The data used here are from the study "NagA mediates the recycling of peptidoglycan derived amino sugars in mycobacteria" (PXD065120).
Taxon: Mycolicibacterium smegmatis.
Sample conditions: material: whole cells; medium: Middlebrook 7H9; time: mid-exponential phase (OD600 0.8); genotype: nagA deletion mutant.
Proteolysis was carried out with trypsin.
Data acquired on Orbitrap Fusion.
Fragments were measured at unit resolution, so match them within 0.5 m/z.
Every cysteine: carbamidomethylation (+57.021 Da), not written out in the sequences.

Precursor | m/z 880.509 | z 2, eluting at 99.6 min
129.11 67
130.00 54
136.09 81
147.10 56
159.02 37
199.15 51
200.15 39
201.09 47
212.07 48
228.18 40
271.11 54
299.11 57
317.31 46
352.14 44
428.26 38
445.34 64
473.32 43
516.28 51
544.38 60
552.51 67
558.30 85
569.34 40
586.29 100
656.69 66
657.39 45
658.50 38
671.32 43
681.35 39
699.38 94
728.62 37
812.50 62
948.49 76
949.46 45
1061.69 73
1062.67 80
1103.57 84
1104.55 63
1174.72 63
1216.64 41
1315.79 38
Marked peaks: 147.10 y1, 317.31 y3, 445.34 y4, 544.38 y5, 657.39 y6, 948.49 y9, 1061.69 y10, 1174.72 y11, 656.69 y12++, 201.09 b2, 586.29 b5, 699.38 b6, 812.50 b7, 1103.57 b10, 1216.64 b11, 1315.79 b12, 129.11 y1-H2O, 228.18 y2-H2O, 299.11 y3-H2O, 681.35 b6-H2O, 558.30 a5, 136.09 Y immonium, 949.46 y9 M+1, 1104.55 b10 M+1
Possible identities:
* ISFTHLLGYAIVQAVK | firm, 99%
PTMs: none | Molecular formula: C84H134N20O21 | Share of listed intensity explained: 66% | Bond coverage: 10 of 15 | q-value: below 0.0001 | Protein: Multifunctional 2-oxoglutarate metabolism enzyme (kgd, A0R2B1) | Measured neutral mass: 1759.003 Da